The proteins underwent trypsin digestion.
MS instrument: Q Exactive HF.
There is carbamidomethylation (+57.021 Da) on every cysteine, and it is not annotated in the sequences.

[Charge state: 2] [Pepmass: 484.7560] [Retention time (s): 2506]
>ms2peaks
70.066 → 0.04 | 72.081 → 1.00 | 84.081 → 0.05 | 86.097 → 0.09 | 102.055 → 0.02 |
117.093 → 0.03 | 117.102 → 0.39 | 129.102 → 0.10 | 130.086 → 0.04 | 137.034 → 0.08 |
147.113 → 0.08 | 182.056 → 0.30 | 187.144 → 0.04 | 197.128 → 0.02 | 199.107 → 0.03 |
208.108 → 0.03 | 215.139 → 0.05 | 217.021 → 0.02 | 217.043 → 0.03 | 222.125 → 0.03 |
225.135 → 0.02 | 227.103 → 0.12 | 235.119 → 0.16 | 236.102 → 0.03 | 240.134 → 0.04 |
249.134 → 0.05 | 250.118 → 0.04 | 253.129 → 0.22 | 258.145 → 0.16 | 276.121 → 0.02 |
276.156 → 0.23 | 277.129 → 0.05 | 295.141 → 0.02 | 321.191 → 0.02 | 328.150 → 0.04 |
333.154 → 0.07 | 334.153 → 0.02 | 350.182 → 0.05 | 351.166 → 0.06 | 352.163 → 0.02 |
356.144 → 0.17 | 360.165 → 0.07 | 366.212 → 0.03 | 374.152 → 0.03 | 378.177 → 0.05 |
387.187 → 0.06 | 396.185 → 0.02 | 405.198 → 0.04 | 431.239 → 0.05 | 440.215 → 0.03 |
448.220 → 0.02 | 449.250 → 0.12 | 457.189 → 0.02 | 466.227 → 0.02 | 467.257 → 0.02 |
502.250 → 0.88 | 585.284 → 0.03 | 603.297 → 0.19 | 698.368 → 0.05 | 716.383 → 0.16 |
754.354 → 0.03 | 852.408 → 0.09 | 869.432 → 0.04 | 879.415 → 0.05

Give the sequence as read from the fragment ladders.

Neutral precursor mass: 967.497 Da, from m/z 484.7560 at charge 2+.

With water plus a proton (19.018) as the starting point, the y ladder from the C-terminus reads:
y1 147.113: +128.095 = K
y2 276.156: +129.043 = E
y3 405.198: +129.042 = E
y4 502.250: +97.052 = P
y5 603.297: +101.047 = T
y6 716.383: +113.086 = L/I
y7 869.432: +153.049 = H(+15.99)
Going from the last y ion to the whole peptide (MH+): 99.07 = V

b series, N-terminal residue first, counted from a proton (1.007):
b ion 253.129: +252.122 = a gap, not read here
b ion 366.212: +113.083 = L/I
b ion 467.257: +101.045 = T

The matched peptide reads VH(+15.99)LTPEEK and has a calculated mass of 967.497 Da. These steps cannot tell L from I.

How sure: 90%
Peak annotations:
m/z 147.113: y1
m/z 276.156: y2
m/z 405.198: y3
m/z 502.250: y4
m/z 603.297: y5
m/z 716.383: y6
m/z 869.432: y7
m/z 253.129: b2
m/z 366.212: b3
m/z 467.257: b4
m/z 129.102: y1-H2O
m/z 130.086: y1-NH3
m/z 258.145: y2-H2O
m/z 387.187: y3-H2O
m/z 585.284: y5-H2O
m/z 698.368: y6-H2O
m/z 350.182: y6-NH3^2+
m/z 852.408: y7-NH3
m/z 235.119: b2-H2O
m/z 449.250: b4-H2O
m/z 225.135: a2
m/z 187.144: int LT-CO
m/z 197.128: int LT-H2O
m/z 199.107: int TP
m/z 215.139: int LT
m/z 227.103: int PE
m/z 328.150: int TPE
m/z 356.144: int PEE
m/z 457.189: int TPEE
m/z 70.066: immonium P
m/z 72.081: immonium V
m/z 84.081: immonium K-NH3
m/z 86.097: immonium L/I
m/z 102.055: immonium E